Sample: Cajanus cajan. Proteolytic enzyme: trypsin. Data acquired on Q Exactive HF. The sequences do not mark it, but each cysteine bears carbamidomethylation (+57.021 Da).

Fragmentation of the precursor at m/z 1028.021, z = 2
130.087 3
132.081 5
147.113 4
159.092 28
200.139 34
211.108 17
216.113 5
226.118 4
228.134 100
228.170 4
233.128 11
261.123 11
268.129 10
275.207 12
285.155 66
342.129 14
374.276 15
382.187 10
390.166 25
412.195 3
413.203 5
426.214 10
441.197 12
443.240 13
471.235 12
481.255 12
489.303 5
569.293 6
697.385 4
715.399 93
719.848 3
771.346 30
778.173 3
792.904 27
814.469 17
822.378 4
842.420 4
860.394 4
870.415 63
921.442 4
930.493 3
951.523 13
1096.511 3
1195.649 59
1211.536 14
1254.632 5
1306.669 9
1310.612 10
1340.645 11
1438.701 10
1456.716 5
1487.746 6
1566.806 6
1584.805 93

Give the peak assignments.
- y1 +K, 147.113
- y2 +K, 275.207
- y3 +V, 374.276
- y4 +D, 489.303
- y6 +PE, 715.399
- y7 +V, 814.469
- y8 +H, 951.523
- y10 +PF, 1195.649
- y12 +YE, 1487.746
- y13 +P, 1584.805
- y13^2, 792.904
- b2 +NL, 228.134
- b3 +G, 285.155
- b4 +W, 471.235
- b7 +PYE, 860.394
- b11, 1340.645
- y1-NH3, 130.087
- y6-H2O, 697.385
- y11-H2O, 1306.669
- y13-H2O, 1566.806
- b2-NH3, 211.108
- b3-NH3, 268.129
- a2, 200.139
- a4, 443.240
- internal VK, 228.170
- internal PY-CO, 233.128
- internal PY, 261.123
- internal PED, 342.129
- internal PFH, 382.187
- internal PYE, 390.166
- internal VPED, 441.197
- internal PFHV, 481.255
- internal PEDVK, 569.293
- internal PYEPFH, 771.346
- imm. W, 159.092

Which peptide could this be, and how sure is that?
NLGWPYEPFHVPEDVKK
Certainty: 99%

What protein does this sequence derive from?
transketolase (KK1_031309, A0A151RWZ7), residues 359 to 375 (not unique: other genes encoding it, 1).

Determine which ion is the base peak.
m/z 228.134 is identified as b2, representing the first 2 residues (NL), charge 1+.

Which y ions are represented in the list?
y1, y2, y3, y4, y6, y7, y8, y10, y12 and y13.